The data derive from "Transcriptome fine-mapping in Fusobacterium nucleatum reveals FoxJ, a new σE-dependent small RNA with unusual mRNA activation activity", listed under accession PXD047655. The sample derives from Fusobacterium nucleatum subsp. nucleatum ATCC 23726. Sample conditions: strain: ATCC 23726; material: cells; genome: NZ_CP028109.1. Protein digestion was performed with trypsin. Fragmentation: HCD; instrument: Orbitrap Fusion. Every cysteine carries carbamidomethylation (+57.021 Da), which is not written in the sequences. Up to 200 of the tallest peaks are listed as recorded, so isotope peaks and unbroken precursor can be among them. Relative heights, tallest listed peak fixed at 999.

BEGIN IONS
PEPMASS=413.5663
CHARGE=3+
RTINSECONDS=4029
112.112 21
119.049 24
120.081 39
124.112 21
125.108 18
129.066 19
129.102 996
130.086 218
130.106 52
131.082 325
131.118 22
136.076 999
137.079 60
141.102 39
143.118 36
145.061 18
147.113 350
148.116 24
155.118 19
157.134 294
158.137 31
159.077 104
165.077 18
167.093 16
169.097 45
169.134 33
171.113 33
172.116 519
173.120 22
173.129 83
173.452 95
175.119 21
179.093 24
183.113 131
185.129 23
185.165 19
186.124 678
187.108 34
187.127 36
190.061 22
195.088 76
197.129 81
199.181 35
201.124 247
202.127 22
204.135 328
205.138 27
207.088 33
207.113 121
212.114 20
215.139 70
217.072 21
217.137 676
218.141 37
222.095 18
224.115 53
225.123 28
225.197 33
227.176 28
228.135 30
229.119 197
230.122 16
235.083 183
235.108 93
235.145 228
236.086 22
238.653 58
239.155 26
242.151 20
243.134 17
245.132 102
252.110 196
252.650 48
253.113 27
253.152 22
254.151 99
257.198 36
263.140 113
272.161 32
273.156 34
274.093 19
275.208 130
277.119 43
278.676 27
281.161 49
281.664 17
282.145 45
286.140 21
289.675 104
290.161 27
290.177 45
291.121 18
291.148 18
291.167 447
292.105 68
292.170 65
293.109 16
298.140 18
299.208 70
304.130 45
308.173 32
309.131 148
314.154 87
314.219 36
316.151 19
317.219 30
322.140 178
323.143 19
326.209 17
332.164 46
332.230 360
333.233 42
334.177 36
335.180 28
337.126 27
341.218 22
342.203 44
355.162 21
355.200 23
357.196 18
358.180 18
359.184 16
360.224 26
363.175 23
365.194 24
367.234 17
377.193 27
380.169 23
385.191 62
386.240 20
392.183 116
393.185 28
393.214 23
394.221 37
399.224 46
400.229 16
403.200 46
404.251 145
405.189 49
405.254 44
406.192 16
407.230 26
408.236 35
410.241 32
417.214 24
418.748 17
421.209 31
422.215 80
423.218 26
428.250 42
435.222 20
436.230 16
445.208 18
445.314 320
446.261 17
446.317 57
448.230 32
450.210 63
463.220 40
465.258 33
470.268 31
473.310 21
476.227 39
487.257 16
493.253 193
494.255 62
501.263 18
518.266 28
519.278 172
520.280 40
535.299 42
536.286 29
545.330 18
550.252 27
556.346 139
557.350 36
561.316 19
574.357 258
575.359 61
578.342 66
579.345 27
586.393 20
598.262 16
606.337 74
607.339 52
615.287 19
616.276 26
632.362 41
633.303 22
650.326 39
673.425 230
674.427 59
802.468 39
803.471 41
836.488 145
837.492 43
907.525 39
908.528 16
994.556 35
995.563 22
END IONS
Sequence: MLSAYVEIGKK
Match confidence: low
Close rivals: MLSAYVELGKK (low)
Leucine and isoleucine cannot be told apart here.
Observed mass: 1237.677 Da
Peaks accounted for (first sequence): 147.11 y(1) | 275.21 y(2) | 332.23 y(3) | 445.31 y(4) | 574.36 y(5) | 673.43 y(6) | 836.49 y(7) | 418.75 y(7) 2+ | 907.53 y(8) | 994.56 y(9) | 245.13 b(2) | 332.16 b(3) | 403.20 b(4) | 129.10 y(1)-H2O | 130.09 y(1)-NH3 | 257.20 y(2)-H2O | 314.22 y(3)-H2O | 556.35 y(5)-H2O | 278.68 y(5)-H2O 2+ | 314.15 b(3)-H2O | 385.19 b(4)-H2O | 217.14 a(2) | 254.15 internal-LSA-H2O | 272.16 internal-LSA | 299.21 internal-IGK | 304.13 internal-SAY-H2O | 322.14 internal-SAY | 334.18 internal-AYV | 342.20 internal-VEI | 392.18 internal-YVE | 399.22 internal-VEIG | 421.21 internal-SAYV | 428.25 internal-EIGK | 435.22 internal-LSAY | 463.22 internal-AYVE | 136.08 Imm-Y | 130.11 y(1)-H2O M+1 | 137.08 Imm-Y M+1 | 148.12 y(1) M+1 | 218.14 a(2) M+1 | 323.14 internal-SAY M+1 | 333.23 y(3) M+1 | 393.19 internal-YVE M+1 | 400.23 internal-VEIG M+1 | 446.32 y(4) M+1 | 557.35 y(5)-H2O M+1 | 575.36 y(5) M+1 | 674.43 y(6) M+1 | 837.49 y(7) M+1 | 908.53 y(8) M+1 | 995.56 y(9) M+1
Likely co-fragmented peptide: AINHGLIDLSGK (3+), giving 185.13 b(2) | 204.14 y(2) | 291.17 y(3) | 404.25 y(4) | 436.23 b(4) | 493.25 b(5) | 519.28 y(5) | 606.34 b(6) | 632.36 y(6) | 802.47 y(8)